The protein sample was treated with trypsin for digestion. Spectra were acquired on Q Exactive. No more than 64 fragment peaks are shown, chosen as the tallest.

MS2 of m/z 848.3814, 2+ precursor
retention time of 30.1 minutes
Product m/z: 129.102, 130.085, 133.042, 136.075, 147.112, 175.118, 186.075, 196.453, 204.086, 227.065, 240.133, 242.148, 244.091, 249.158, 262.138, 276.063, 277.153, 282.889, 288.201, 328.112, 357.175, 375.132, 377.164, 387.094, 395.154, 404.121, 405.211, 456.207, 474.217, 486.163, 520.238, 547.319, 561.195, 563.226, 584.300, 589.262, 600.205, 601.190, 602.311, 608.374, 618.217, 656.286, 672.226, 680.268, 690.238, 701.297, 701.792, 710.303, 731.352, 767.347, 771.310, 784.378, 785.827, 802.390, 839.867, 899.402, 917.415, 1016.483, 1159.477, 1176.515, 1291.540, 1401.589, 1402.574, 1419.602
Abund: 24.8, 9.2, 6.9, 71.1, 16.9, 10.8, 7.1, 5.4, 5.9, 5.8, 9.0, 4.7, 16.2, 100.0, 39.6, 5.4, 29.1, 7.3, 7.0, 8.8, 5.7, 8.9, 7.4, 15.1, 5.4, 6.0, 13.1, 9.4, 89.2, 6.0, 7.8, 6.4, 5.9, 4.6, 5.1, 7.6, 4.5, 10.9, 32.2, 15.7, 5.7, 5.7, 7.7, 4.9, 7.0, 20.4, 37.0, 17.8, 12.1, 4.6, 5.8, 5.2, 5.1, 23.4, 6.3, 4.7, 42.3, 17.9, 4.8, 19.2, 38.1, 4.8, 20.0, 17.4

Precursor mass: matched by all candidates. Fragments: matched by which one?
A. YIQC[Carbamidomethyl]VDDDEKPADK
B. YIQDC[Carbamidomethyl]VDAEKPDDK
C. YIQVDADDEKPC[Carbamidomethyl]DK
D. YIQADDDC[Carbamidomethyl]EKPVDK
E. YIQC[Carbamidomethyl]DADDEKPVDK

Choice B (YIQDC[Carbamidomethyl]VDAEKPDDK). Matching b and y ions: 9 for A, 17 for B, 8 for C, 7 for D and 9 for E.

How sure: 99%
Annotated peaks:
  129.102 y1-H2O
  130.085 y1-NH3
  133.042 imm(C(cam))
  136.075 imm(Y)
  147.112 y1
  242.148 int IQ
  244.091 int QD
  249.158 a2
  262.138 y2
  276.063 int DC[Carbamidomethyl]
  277.153 b2
  328.112 int PDD
  357.175 int IQD
  375.132 int DC[Carbamidomethyl]V
  377.164 y3
  404.121 int QDC[Carbamidomethyl]
  405.211 b3
  456.207 y4-H2O
  474.217 y4
  520.238 b4
  584.300 y5-H2O
  602.311 y5
  680.268 b5
  701.297 y12-H2O 2+
  701.792 y12-NH3 2+
  710.303 y12 2+
  731.352 y6
  784.378 y7-H2O
  802.390 y7
  839.867 prec-NH3 2+
  899.402 y8-H2O
  917.415 y8
  1016.483 y9
  1159.477 y10-NH3
  1176.515 y10
  1291.540 y11
  1401.589 y12-H2O
  1402.574 y12-NH3
  1419.602 y12